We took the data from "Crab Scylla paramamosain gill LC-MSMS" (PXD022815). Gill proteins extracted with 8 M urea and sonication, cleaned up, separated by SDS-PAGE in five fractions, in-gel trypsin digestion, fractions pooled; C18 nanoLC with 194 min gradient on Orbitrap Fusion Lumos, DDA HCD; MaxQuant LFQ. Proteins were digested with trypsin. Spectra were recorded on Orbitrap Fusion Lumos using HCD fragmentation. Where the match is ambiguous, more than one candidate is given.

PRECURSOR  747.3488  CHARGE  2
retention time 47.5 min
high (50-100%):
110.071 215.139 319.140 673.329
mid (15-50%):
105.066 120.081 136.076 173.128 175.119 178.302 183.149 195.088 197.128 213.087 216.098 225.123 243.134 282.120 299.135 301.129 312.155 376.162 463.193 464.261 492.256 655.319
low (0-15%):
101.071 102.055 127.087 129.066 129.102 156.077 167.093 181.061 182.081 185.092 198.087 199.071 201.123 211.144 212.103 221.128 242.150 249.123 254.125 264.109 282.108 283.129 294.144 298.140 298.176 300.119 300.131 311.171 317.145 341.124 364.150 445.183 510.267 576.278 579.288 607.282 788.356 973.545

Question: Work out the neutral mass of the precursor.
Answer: (m/z − 1.00728) × 2 = 1492.683 Da.

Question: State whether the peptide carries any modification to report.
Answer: No modifications to list.

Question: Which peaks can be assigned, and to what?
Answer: 182.081 (y1 +Y), 319.140 (y2 +H), 376.162 (y3 +G), 463.193 (y4 +S), 576.278 (y5 +L), 673.329 (y6 +P), 788.356 (y7 +D), 243.134 (b2 +EL), 301.129 (y2-H2O), 445.183 (y4-H2O), 655.319 (y6-H2O), 225.123 (b2-H2O), 312.155 (b3-H2O), 102.055 (a1), 215.139 (a2), 167.093 (int GH-CO), 173.128 (int LS-CO), 183.149 (int PL-CO), 185.092 (int DP-CO), 195.088 (int GH), 198.087 (int SQ-H2O), 201.123 (int LS), 211.144 (int PL), 213.087 (int DP), 216.098 (int SQ), 221.128 (int TF-CO), 249.123 (int TF), 264.109 (int SGH-H2O), 282.120 (int SGH), 298.176 (int PLS), 299.135 (int SQT-H2O), 317.145 (int SQT), 364.150 (int TFD), 492.256 (int PLSGH), 101.071 (Imm-Q), 110.071 (Imm-H), 120.081 (Imm-F), 136.076 (Imm-Y)

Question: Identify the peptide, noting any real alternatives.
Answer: {"ELSQTFDPLSGHY": 0.99}

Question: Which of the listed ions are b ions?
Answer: b2.

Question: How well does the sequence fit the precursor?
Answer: From the calculated m/z, 747.3490, an error of -0.3 ppm follows.

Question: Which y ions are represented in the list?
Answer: y1, y2, y3, y4, y5, y6 and y7.

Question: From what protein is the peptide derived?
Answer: Tyrosinase copper-binding domain-containing protein (O3P69_015327, A0AAW0T3R8), residues 56 to 68; the same sequence is also encoded elsewhere (other genes: 2).